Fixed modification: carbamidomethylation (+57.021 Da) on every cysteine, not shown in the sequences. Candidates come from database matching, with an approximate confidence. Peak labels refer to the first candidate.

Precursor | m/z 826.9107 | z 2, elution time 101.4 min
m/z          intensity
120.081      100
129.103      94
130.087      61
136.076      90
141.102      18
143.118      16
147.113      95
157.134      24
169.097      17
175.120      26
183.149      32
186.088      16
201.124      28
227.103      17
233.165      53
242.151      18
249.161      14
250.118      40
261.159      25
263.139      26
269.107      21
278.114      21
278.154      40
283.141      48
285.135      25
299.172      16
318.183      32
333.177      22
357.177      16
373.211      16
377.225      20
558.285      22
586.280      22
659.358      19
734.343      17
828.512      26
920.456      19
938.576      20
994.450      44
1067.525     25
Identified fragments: 147.11 -> y1; 278.15 -> y2; 377.23 -> y3; 659.36 -> y6; 920.46 -> y8; 1067.53 -> y9; 261.16 -> b2; 318.18 -> b3; 586.28 -> b5; 994.45 -> b8; 129.10 -> y1-18; 130.09 -> y1-17; 233.17 -> a2; 558.29 -> a5; 141.10 -> PA-28 internal; 169.10 -> PA internal; 186.09 -> AN internal; 269.11 -> MH internal; 283.14 -> NPA internal; 285.14 -> HF internal; 120.08 -> imm. F
Match: FIGMHFFNPANVMK
Probability: 99%
Mods: none
Chemical formula: C78H113N19O17S2
Theoretical neutral mass: 1651.8003 Da
Matched intensity: 63%
Backbone bonds with an ion: 8 of 13
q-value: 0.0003
Observed mass: 1651.807 Da
Order not shown by the fragments: F1-I2, M4-H5, F7-N8, P9-N11

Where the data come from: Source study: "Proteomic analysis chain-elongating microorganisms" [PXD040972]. Sample conditions: organism: Clostridium kluyveri-dominated enrichment culture; material: cell pellet; medium: mineral medium. For digestion, trypsin was used. Spectra were recorded on Q Exactive using HCD fragmentation.